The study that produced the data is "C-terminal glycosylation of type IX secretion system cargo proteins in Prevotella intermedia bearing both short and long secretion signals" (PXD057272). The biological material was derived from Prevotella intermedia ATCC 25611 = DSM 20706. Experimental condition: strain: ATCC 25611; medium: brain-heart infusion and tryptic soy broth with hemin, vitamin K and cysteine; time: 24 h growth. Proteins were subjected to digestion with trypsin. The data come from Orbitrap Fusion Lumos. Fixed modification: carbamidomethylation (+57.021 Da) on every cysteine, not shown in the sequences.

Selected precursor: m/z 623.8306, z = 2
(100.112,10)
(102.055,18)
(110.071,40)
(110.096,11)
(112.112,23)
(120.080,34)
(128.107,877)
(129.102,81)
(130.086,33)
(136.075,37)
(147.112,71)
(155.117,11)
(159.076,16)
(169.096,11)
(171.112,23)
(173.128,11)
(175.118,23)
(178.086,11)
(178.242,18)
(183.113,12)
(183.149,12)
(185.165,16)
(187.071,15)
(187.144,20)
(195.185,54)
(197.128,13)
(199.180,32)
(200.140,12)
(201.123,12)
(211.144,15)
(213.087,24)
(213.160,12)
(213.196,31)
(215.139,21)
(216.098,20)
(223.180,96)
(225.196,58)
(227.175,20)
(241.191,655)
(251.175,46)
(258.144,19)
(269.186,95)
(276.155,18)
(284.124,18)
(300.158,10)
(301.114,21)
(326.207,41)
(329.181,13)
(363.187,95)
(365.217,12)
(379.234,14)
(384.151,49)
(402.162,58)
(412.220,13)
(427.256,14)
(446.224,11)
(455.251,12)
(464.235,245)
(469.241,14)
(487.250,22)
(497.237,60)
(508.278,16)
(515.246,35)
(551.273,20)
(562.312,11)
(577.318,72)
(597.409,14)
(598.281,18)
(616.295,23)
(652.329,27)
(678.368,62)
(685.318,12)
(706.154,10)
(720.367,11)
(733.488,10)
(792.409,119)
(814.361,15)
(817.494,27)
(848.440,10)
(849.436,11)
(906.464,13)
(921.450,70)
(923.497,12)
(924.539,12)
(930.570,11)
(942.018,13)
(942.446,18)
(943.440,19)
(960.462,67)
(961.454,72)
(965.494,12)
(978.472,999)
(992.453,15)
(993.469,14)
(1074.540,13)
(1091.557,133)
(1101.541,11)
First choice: (+42.01)-LIGENTITSEK [80%]
Measured neutral mass: 1245.647 Da
What each peak is:
978.472 y_9+
128.107 a_1+
241.191 a_2+
464.235 y_4+
1091.557 y_10+
792.409 y_7+
269.186 b_2+
363.187 y_3+
129.102 y_1-H2O+
961.454 y_9-NH3+
577.318 y_5+
147.112 y_1+
921.450 y_8+
960.462 y_9-H2O+
678.368 y_6+
402.162 int. GENT
251.175 b_2-H2O+
326.207 b_3+
130.086 y_1-NH3+
652.329 b_6-H2O+
171.112 int. IG
215.139 int. TI
301.114 int. GEN
216.098 int. NT
187.144 int. TI-CO
258.144 y_2-H2O+
276.155 y_2+
102.055 imm. E
159.076 int. GE-CO
187.071 int. GE
427.256 a_4+
1074.540 y_10-NH3+
329.181 int. NTI
197.128 int. TI-H2O
455.251 b_4+
446.224 y_4-H2O+